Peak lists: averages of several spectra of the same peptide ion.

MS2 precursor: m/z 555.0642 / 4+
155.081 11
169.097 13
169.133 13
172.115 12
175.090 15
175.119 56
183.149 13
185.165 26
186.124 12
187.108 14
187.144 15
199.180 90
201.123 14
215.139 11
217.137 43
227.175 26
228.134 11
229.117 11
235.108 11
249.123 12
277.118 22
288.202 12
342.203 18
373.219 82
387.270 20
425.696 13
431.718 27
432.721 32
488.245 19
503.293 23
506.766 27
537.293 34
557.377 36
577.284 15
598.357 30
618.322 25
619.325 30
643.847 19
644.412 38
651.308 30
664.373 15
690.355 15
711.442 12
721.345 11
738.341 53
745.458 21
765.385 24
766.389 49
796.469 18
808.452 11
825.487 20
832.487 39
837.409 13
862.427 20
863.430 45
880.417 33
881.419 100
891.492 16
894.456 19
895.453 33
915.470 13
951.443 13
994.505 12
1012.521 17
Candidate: RKEFIEAAQVGGVSTSGIVIR [0.90]
PTMs: none; Monoisotopic mass: 2216.2277 Da; Share of listed intensity explained: 17%; Protein: Oligopeptide transport system permease protein OppC (oppC, P0AFH6); Species: Escherichia coli; Stretches of unproven order: R1-Q9, V10-G12, G17-I18
What each peak is: y(1)+ 175.12, y(2)+ 288.20, y(3)+ 387.27, b(9)++ 537.29, y(5)+ 557.38, b(12)++ 643.85, y(6)+ 644.41, y(7)+ 745.46, y(8)+ 832.49

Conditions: Species: Escherichia coli. Fragmentation technique: HCD.